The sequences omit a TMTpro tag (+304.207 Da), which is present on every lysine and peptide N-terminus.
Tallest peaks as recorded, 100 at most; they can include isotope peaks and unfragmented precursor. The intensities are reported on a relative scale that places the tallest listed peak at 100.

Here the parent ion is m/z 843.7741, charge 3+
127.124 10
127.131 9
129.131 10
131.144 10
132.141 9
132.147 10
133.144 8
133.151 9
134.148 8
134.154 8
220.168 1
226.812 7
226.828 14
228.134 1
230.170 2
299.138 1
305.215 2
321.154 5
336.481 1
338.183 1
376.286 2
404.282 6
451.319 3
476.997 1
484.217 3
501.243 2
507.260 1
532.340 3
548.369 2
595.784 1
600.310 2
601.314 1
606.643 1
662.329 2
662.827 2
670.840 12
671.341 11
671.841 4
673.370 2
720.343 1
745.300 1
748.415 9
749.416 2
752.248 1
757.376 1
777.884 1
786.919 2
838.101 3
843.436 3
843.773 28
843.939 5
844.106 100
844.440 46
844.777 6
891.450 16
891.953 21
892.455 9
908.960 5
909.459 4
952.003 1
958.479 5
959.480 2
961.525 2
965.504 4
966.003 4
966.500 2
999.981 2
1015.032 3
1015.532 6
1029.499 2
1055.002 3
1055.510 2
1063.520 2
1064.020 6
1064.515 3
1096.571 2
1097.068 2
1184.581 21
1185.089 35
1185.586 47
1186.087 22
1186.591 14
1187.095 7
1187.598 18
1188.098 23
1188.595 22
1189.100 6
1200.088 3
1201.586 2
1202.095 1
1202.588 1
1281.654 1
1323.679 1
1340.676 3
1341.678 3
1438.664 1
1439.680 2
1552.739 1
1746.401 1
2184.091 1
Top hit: VQTDVNLDRPENMIVYYR (confidence 0.99)
Modifications: only the fixed ones; Molecular formula: C105[13C]7H178N28[15N]2O34S; Error: -0.5 ppm; Share of listed intensity explained: 44%; Backbone bonds with an ion: 11 of 17; Measured neutral mass: 2528.300 Da; Order not fixed by the main ion series: T3-D4, V5-N6, L7-D8, P10-E11, N12-M13, Y17-R18
Peak labels: 127.124 reporter ion, 127.131 reporter ion, 129.131 reporter ion, 131.144 reporter ion, 132.141 reporter ion, 132.147 reporter ion, 133.144 reporter ion, 133.151 reporter ion, 134.148 reporter ion, 134.154 reporter ion, 228.134 int(NL), 305.215 tag ion, 321.154 y2-NH3, 338.183 y2, 376.286 a1, 404.282 b1, 484.217 y3-NH3, 501.243 y3, 507.260 int(MIVY), 532.340 b2, 600.310 y4, 601.314 y4 isotope, 662.329 y10-NH3++, 662.827 y10-NH3++ isotope, 670.840 y10++, 671.341 y10++ isotope, 671.841 y10++ 2nd isotope, 673.370 b9++, 748.415 b4, 749.416 b4 isotope, 838.101 parent-NH3+++, 843.773 parent+++, 891.450 y14++, 891.953 y14++ isotope, 892.455 y14++ 2nd isotope, 908.960 b13++, 909.459 b13++ isotope, 958.479 y7, 959.480 y7 isotope, 961.525 b6, 965.504 b14++, 966.003 b14++ isotope, 966.500 b14++ 2nd isotope, 1015.032 b15++, 1015.532 b15++ isotope, 1055.002 y17-NH3++, 1055.510 y17-NH3++ isotope, 1063.520 y17++, 1064.020 y17++ isotope, 1064.515 y17++ 2nd isotope, 1096.571 b16++, 1097.068 b16++ isotope, 1184.581 y9, 1340.676 y10, 1341.678 y10 isotope, 1438.664 y11-NH3, 1439.680 y11-NH3 isotope

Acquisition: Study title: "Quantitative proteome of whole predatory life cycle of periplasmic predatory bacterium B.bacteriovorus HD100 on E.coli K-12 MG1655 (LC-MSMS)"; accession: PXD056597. The sample is from Bdellovibrio bacteriovorus HD100. Conditions of this sample: strain: HD100 and K-12 MG1655; material: cell pellet; genotype: wild type; medium: Ca/HEPES buffer. Enzyme used for proteolysis: trypsin. The peptides were measured on Orbitrap Fusion Lumos.